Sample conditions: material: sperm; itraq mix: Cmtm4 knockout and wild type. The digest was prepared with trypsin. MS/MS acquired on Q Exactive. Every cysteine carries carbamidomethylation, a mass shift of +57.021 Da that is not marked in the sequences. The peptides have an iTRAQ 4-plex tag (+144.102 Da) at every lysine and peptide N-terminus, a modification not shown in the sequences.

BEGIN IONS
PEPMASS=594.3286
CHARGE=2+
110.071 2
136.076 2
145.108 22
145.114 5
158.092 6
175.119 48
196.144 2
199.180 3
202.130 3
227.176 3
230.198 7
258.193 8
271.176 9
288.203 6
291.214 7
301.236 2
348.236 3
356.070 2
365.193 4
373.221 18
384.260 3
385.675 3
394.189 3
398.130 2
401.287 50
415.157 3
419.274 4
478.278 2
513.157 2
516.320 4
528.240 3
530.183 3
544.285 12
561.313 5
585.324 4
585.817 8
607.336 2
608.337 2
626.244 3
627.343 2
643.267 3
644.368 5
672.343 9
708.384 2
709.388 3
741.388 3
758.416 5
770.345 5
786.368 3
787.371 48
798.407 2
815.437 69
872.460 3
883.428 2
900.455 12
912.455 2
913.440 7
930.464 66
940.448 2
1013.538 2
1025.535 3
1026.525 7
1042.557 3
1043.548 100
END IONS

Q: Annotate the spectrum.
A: tag ion (145.108), y1-17 (158.092), y1 (175.119), int(LI-28) (199.180), int(LI) (227.176), a1 (230.198), b1 (258.193), y2-17 (271.176), y2 (288.203), b2 (373.221), y3-17 (384.260), y3 (401.287), int(DGNQ) (415.157), b4 (544.285), precursor-18(2+) (585.324), precursor-17(2+) (585.817), y5-17 (627.343), y5 (644.368), b5 (672.343), y6-17 (741.388), y6 (758.416), b6-17 (770.345), b6 (787.371), y7-17 (798.407), y7 (815.437), a7 (872.460), b7-17 (883.428), b7 (900.455), y8-18 (912.455), y8-17 (913.440), y8 (930.464), b8 (1013.538)

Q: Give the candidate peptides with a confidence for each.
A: LDGNQDLIR, 0.99